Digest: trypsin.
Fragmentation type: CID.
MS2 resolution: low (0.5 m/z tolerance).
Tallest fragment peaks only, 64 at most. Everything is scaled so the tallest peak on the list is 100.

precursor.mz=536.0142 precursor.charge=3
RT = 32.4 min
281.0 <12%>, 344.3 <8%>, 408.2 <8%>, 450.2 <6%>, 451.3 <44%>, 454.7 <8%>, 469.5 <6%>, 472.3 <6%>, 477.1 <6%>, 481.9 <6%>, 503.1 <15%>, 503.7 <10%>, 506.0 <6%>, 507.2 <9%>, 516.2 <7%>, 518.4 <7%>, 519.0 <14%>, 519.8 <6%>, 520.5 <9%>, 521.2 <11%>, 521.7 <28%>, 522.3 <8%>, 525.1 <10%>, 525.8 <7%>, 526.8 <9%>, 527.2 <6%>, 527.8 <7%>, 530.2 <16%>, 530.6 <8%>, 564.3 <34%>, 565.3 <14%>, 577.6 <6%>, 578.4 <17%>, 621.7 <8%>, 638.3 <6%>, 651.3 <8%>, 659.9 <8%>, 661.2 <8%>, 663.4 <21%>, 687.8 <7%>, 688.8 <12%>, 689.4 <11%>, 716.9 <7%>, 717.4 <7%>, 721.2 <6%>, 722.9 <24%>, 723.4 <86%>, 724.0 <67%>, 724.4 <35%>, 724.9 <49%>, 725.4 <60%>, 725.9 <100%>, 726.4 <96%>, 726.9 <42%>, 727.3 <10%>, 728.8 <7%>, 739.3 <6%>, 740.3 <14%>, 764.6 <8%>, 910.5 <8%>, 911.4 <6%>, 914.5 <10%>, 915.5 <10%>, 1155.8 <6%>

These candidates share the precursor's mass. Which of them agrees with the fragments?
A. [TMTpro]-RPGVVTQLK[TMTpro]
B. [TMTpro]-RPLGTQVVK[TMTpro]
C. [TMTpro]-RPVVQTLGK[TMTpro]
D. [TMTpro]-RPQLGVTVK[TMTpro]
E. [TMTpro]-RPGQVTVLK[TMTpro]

Choice E, [TMTpro]-RPGQVTVLK[TMTpro].

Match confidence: high
Interpreted peaks: 451.3 is y1+, 472.3 is b6++, 521.7 is b7++, 525.1 is y7++, 564.3 is y2+, 565.3 is y2+ 13C, 578.4 is b8++, 663.4 is y3+, 725.4 is b4-H2O+, 764.6 is y4+, 1155.8 is b8+